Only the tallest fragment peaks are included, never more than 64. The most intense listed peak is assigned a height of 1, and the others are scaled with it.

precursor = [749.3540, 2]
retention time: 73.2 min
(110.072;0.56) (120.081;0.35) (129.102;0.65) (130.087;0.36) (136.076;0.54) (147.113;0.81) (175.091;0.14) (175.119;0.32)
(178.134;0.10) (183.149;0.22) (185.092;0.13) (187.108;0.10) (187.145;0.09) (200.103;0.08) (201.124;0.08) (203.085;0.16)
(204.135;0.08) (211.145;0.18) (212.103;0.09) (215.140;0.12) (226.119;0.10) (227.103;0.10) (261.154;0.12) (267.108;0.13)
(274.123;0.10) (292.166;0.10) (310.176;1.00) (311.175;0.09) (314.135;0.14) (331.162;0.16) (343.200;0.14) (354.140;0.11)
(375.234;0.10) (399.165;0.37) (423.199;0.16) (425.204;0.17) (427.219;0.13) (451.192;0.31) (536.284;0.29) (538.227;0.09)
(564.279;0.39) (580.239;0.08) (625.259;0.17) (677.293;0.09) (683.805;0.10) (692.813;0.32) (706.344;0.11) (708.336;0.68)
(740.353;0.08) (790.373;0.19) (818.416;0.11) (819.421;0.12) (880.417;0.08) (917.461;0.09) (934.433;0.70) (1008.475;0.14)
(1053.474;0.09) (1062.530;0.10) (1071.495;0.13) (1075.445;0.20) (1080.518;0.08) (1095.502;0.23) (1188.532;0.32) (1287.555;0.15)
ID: LPSEHPEPWDYK
Match confidence: near certain
Formula: C70H96N16O21; Calculated monoisotopic mass: 1496.6936 Da; Explained intensity: 70%; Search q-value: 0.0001; Protein: NADH dehydrogenase [ubiquinone] 1 alpha subcomplex subunit 10, mitochondrial (nuo-4, Q21233); Position in protein: 39-50; Species: Caenorhabditis elegans; Neutral mass: 1496.693 Da; Residues whose order the peaks leave open: S3-E4, P6-E7, P8-W9
What each peak is: 110.072: imm. H, 129.102: y1-18, 130.087: y1-17, 136.076: imm. Y, 147.113: y1, 183.149: a2, 185.092: int(PS), 211.145: b2, 227.103: int(PE), 267.108: int(EH), 292.166: y2-18, 310.176: y2, 314.135: int(PSE), 354.140: int(SEH), 399.165: int(PWD), 425.204: y3, 427.219: b4, 451.192: int(PSEH), 536.284: a5, 564.279: b5, 625.259: int(PEPWD), 677.293: int(PSEHPE), 683.805: y11-18^2, 692.813: y11^2, 708.336: y5, 740.353: parent-18^2, 790.373: b7, 934.433: y7, 1053.474: y8-18, 1071.495: y8, 1188.532: b10, 1287.555: y10

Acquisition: Species in the dataset: Caenorhabditis elegans and Homo sapiens. Enzyme used for proteolysis: trypsin. Note that the data were acquired on Q Exactive HF with HCD fragmentation.